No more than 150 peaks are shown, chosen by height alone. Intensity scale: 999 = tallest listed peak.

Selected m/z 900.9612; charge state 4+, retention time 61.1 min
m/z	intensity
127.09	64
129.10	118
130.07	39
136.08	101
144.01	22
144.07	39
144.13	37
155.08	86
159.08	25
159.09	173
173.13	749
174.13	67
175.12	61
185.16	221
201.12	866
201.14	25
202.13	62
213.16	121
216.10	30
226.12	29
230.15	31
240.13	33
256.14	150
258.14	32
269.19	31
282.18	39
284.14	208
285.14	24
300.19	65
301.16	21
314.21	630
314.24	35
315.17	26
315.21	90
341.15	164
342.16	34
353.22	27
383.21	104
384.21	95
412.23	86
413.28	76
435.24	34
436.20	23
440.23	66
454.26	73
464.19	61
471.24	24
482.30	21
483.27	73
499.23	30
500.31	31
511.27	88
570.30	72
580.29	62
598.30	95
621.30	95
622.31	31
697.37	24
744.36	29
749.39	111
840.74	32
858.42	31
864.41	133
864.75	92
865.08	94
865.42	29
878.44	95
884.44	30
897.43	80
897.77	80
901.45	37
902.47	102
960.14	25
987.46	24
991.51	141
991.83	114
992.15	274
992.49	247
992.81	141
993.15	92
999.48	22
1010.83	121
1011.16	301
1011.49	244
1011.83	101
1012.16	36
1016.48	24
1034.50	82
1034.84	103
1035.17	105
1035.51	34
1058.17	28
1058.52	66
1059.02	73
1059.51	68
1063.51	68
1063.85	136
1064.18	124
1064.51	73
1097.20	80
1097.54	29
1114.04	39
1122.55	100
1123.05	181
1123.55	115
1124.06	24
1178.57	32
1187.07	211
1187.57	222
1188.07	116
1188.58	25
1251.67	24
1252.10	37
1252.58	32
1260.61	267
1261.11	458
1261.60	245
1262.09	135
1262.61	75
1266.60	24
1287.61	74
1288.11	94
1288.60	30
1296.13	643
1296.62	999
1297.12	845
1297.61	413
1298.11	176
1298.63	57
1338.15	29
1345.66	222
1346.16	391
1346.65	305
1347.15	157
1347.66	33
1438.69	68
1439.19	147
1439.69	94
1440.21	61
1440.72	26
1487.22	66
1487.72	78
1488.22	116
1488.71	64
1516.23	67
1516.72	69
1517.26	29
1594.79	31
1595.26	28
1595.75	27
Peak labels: no ion series assigned
Candidate sequences: no reliable match

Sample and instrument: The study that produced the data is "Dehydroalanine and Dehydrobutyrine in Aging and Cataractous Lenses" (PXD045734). The sample was taken from Homo sapiens. Experimental condition: material: lens fiber cells; extract: urea-insoluble fraction; lens region: outer nucleus. Enzyme used for proteolysis: trypsin. The fragmentation method was HCD, and the measurements were made on Q Exactive.